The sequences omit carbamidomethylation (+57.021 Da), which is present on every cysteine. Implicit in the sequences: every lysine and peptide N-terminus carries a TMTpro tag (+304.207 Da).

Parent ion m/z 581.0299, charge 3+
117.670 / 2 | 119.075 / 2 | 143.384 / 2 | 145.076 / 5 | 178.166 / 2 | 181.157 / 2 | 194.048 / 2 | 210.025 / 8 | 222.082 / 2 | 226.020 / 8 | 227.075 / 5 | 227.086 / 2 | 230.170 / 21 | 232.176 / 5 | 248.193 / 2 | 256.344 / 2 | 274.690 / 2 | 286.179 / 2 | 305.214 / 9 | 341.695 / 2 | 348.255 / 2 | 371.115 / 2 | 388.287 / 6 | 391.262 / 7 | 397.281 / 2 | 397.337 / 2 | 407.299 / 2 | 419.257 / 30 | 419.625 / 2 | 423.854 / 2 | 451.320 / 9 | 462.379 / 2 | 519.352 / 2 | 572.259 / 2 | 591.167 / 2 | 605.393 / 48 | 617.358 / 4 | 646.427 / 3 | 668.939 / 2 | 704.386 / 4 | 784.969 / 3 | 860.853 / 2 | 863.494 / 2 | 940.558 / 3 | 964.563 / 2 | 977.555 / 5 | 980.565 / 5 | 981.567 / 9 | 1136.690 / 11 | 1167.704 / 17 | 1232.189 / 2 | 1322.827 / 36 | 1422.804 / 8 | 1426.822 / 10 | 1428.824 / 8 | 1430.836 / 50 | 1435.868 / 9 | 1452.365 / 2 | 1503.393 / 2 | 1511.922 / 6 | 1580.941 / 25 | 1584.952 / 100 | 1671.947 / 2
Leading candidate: NPTSKPGK
Probability: 0.95
Modifications: only the fixed ones
Precursor error: -2.1 ppm
Explained intensity: 30%
Backbone bonds with an ion: 5 of 7
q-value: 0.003
Source protein: Transient receptor potential cation channel subfamily V member 2 (Trpv2, Q9WUD2)
Protein's organism: Rattus norvegicus
Neutral mass: 1740.068 Da
Order not fixed by the main ion series: P2-T3, P6-G7
Peaks accounted for: 451.320 = y1 | 605.393 = y3 | 519.352 = y4^2+ | 1322.827 = y7 | 419.257 = b1 | 617.358 = b3 | 704.386 = b4 | 1136.690 = b5 | 391.262 = a1 | 305.214 = intact tag

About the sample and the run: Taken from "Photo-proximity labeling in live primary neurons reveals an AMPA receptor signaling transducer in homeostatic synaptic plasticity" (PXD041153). The specimen is from Rattus norvegicus. Conditions of this sample: material: primary neurons. The proteins were cleaved with trypsin. Which instrument? Orbitrap Exploris 480. The peak lists were processed by MaxQuant, which moves fragments of known charge to their 1+ m/z.